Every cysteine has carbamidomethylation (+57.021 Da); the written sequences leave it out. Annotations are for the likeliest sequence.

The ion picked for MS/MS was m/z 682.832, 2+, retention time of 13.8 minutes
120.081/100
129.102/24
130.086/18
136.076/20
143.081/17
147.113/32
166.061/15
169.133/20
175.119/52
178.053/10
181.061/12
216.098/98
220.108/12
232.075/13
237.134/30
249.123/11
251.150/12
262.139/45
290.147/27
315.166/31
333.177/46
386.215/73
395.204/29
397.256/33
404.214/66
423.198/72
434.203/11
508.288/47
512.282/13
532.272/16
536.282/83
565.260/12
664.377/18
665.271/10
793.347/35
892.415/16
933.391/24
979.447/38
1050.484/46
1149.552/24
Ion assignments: y1 = 175.119, y3 = 386.215, y6 = 793.347, y7 = 892.415, y9 = 1050.484, y10 = 1149.552, b2 = 216.098, b3 = 315.166, imm(Y) = 136.076
Top hit: SQVASVYEDPNR
Match confidence: 90%
Also possible: none in contention
Elemental formula: C57H89N17O22
Calculated mass: 1363.6368 Da
Matched intensity: 30%
Organism: Homo sapiens
Specificity: one end was not made by the enzyme
Residues the ladder does not order: S1-Q2, A4-S5, Y7-D9, P10-N11

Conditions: Origin (species): Homo sapiens. Recorded for this sample: material: oocyte (single cell); time: germinal vesicle stage; treatment: none (immature). Enzymatic digestion was performed using trypsin. How were the spectra acquired? On Q Exactive HF, using HCD.